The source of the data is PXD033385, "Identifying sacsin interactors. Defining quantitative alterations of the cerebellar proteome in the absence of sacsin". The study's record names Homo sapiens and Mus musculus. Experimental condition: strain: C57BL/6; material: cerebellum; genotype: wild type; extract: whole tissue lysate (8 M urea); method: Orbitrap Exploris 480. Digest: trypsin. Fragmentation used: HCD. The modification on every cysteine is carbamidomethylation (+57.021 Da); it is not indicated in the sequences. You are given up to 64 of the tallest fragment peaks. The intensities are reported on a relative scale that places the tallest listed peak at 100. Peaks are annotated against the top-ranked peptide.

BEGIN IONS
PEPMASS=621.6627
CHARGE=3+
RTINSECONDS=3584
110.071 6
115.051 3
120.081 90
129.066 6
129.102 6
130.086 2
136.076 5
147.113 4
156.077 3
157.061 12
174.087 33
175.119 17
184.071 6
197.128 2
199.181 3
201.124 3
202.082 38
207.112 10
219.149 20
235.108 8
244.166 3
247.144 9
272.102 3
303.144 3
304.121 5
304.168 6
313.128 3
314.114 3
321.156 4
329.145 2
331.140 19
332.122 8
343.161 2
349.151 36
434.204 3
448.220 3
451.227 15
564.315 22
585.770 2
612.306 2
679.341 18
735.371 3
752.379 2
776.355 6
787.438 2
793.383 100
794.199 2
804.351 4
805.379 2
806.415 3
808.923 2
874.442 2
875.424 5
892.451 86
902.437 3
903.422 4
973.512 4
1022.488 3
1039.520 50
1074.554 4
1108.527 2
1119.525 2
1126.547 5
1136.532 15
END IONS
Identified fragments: immonium F 120.08, a2 219.15, b2 247.14, y1-H2O 129.10, y9 973.51, y1 147.11, y10 1074.55, y14²⁺ 808.92, y7 787.44, y1-NH3 130.09, y13²⁺ 752.38
Hits: {"FVLINW[Oxidation]TGEGVNDVRK": "uncertain, 40%"}
Measured neutral mass: 1861.966 Da